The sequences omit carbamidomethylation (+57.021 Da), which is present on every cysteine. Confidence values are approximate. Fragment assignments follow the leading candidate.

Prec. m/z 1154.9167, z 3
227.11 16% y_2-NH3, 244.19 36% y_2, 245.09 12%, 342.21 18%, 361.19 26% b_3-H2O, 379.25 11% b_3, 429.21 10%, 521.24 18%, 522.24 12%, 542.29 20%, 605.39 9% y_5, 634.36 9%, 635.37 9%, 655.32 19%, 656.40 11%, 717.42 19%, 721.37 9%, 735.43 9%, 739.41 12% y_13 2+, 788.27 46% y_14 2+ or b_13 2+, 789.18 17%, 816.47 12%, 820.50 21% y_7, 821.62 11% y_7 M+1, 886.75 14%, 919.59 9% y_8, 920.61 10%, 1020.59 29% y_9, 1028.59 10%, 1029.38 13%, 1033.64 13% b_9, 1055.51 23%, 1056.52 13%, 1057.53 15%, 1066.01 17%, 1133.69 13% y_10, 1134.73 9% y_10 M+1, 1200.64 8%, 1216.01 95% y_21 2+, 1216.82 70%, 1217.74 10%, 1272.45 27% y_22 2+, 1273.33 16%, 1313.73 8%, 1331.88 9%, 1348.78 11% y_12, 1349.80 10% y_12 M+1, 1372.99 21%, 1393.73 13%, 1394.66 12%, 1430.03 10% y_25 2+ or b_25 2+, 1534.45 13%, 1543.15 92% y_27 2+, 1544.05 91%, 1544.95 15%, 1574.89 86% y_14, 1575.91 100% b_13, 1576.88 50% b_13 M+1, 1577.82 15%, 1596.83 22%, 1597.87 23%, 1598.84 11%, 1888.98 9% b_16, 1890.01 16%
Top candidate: YSQPEDSLIPFFEITVPESQLTVSQFTLPK, carrying a sodium ion in place of a proton (+21.982 Da) at an undetermined site - about even, 40%
Precursor neutral mass: 3461.728 Da

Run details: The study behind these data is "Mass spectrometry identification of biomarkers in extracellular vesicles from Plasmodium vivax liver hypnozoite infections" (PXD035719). The sample: material: plasma extracellular vesicles. Digestion of the proteins employed trypsin. Precursors were fragmented using HCD; instrument: Orbitrap Fusion Lumos. The fragment scans are low resolution (about ±0.5 m/z).